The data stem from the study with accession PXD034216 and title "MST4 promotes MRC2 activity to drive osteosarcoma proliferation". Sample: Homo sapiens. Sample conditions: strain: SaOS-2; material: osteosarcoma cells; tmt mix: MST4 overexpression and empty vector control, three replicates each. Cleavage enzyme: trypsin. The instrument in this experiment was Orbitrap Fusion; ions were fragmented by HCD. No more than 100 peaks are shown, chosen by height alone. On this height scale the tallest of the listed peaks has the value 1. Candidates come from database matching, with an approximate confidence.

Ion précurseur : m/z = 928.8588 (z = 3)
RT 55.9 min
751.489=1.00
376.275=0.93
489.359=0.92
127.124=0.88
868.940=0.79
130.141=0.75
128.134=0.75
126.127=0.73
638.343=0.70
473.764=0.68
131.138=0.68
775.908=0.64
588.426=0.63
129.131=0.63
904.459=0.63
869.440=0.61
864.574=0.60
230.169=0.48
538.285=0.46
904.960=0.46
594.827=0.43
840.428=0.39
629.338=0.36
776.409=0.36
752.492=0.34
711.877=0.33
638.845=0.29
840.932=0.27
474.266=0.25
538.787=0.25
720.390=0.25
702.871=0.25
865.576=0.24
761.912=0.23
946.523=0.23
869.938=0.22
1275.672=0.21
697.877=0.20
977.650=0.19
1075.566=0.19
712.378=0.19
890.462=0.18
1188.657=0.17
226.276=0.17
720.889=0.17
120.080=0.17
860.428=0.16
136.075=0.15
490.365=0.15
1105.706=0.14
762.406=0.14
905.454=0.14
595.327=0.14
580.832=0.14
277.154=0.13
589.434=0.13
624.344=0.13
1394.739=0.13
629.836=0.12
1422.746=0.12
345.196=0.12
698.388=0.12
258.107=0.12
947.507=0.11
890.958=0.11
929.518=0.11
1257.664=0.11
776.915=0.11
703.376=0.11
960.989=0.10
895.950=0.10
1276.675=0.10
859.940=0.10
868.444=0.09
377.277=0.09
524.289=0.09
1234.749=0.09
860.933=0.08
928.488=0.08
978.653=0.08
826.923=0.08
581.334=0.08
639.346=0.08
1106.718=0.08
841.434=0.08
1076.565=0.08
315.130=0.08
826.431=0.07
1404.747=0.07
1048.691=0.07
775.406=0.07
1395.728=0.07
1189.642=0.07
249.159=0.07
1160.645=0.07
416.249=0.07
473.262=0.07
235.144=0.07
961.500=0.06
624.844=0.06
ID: (+229.16)-DK(+229.16)EDELSFQEGAIIYVIK(+229.16) (near certain)
Formula: C119[13C]12H209N24[15N]3O38
Monoisotopic mass: 2783.5565 Da
Precursor mass error: -0.7 ppm
Explained intensity: 88%
Cleavages seen: 16 of 17
Species: Homo sapiens
Order not shown by the fragments: K2-E3
Explained peaks: imm. F at 120.080 | reporter at 126.127 | reporter at 127.124 | reporter at 128.134 | reporter at 129.131 | reporter at 130.141 | reporter at 131.138 | imm. Y at 136.075 | cleaved tag at 230.169 | internal IY-CO at 249.159 | internal QE at 258.107 | internal IY at 277.154 | internal QEG at 315.130 | b(1) at 345.196 | y(1) at 376.275 | y(1)+i at 377.277 | b(3)²⁺ at 416.249 | b(4)²⁺ at 473.764 | b(4)²⁺+i at 474.266 | y(2) at 489.359 | y(2)+i at 490.365 | b(5)²⁺ at 538.285 | b(5)²⁺+i at 538.787 | y(3) at 588.426 | y(3)+i at 589.434 | b(6)²⁺ at 594.827 | b(6)²⁺+i at 595.327 | b(7)-H2O²⁺ at 629.338 | b(7)-H2O²⁺+i at 629.836 | b(7)²⁺ at 638.343 | b(7)²⁺+i at 638.845 | b(7)²⁺+2i at 639.346 | b(8)-H2O²⁺ at 702.871 | b(8)-H2O²⁺+i at 703.376 | b(8)²⁺ at 711.877 | b(8)²⁺+i at 712.378 | y(4) at 751.489 | y(4)+i at 752.492 | b(9)²⁺ at 775.908 | b(9)²⁺+i at 776.409 | b(9)²⁺+2i at 776.915 | b(10)²⁺ at 840.428 | b(10)²⁺+i at 840.932 | b(10)²⁺+2i at 841.434 | b(11)-H2O²⁺ at 859.940 | b(11)-NH3²⁺ at 860.428 | b(11)-NH3²⁺+i at 860.933 | y(5) at 864.574 | y(5)+i at 865.576 | b(11)²⁺ at 868.940 | b(11)²⁺+i at 869.440 | b(11)²⁺+2i at 869.938 | b(12)-NH3²⁺ at 895.950 | b(12)²⁺ at 904.459 | b(12)²⁺+i at 904.960 | b(12)²⁺+2i at 905.454 | b(4) at 946.523 | b(13)²⁺ at 960.989 | y(6) at 977.650 | y(6)+i at 978.653 | y(7) at 1048.691 | b(5) at 1075.566 | b(5)+i at 1076.565 | y(8) at 1105.706 | y(8)+i at 1106.718 | a(6) at 1160.645 | b(6) at 1188.657 | y(9) at 1234.749 | b(7)-H2O at 1257.664 | b(7) at 1275.672 | b(7)+i at 1276.675 | b(8)-H2O at 1404.747 | b(8) at 1422.746